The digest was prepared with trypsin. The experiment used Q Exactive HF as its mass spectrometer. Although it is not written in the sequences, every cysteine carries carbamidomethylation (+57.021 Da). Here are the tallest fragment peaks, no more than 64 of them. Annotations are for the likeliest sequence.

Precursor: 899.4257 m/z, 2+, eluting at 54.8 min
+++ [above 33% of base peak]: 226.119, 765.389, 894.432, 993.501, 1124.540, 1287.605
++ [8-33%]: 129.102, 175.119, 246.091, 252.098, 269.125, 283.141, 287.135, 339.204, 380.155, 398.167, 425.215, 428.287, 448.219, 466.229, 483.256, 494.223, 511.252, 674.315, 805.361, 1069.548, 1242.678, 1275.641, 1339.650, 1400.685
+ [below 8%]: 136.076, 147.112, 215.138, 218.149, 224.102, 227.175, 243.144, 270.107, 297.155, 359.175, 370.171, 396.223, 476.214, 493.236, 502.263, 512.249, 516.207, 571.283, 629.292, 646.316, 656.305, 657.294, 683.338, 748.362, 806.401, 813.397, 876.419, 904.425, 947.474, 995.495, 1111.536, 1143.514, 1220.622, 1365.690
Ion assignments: imm(Y) 136.076, y1 175.119, internal-PQ 226.119, b3-H2O 252.098, b3 270.107, internal-GPQ 283.141, internal-PQL 339.204, a4 370.171, b4-H2O 380.155, internal-GPQL 396.223, b4 398.167, y3 425.215, a5 483.256, b5-H2O 493.236, b5-NH3 494.223, internal-PQLY 502.263, b5 511.252, a6 646.316, b6-H2O 656.305, b6-NH3 657.294, b6 674.315, y7-NH3 748.362, y7 765.389, b7 805.361, y14 2+ 813.397, y8-H2O 876.419, y8 894.432, b8 904.425, y9 993.501, y10 1124.540, y11 1287.605, y12 1400.685
Assignment: DGPQLYMVEPSGVSYR - almost certain, 99%
Modifications: none
Molecular formula: C79H120N20O26S
Matched intensity: 74%
Backbone bonds with an ion: 10 of 15
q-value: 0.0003
Residues whose order the peaks leave open: D1-G2, P10-V13, S14-Y15